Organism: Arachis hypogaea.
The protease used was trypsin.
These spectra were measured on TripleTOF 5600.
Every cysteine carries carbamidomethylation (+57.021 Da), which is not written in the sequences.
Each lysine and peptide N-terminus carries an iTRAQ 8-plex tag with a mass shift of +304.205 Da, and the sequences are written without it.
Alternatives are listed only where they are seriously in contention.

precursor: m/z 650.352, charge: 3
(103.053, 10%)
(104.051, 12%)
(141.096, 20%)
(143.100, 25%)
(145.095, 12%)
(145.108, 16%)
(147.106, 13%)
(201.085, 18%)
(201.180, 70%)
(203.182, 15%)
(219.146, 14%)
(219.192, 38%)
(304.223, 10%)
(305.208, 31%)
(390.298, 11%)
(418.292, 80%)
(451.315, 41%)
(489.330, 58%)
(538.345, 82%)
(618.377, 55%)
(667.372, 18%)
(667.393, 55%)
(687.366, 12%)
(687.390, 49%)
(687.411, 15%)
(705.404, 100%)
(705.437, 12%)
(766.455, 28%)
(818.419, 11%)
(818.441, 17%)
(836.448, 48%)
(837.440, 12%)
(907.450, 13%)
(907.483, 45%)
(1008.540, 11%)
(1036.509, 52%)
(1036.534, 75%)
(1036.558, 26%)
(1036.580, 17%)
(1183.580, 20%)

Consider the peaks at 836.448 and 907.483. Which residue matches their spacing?
Spacing 71.035 -> alanine (A), residue mass 71.037.

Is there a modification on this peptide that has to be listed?
No reportable modification.

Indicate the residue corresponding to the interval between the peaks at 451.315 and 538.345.
The two peaks differ by 87.030; this matches serine (S), residue mass 87.032.

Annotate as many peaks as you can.
| m/z | ion |
|---|---|
| 451.32 | y1 |
| 538.35 | y2 |
| 667.39 | y3 |
| 766.46 | y4 |
| 418.29 | b1 |
| 489.33 | b2 |
| 618.38 | b3 |
| 705.40 | b4 |
| 836.45 | b5 |
| 907.48 | b6 |
| 1036.53 | b7 |
| 1183.58 | b8 |
| 687.39 | b4-H2O |
| 818.44 | b5-H2O |
| 390.30 | a1 |
| 201.09 | int. AE |
| 104.05 | M immonium |
| 305.21 | tag ion |

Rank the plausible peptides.
LAESMAEFVESK
Estimated confidence: firm
Competing matches: none close

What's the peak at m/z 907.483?
m/z 907.483 = b6; the first 6 residues (LAESMA), charge 1+.

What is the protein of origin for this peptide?
Putative dolichyl-diphosphooligosaccharide--protein glycosyltransferase subunit 3B (Ahy_B09g100069, A0A444XVL2), residues 164 to 175 (not unique: other genes encoding it, 1).

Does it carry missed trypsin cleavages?
The peptide contains none.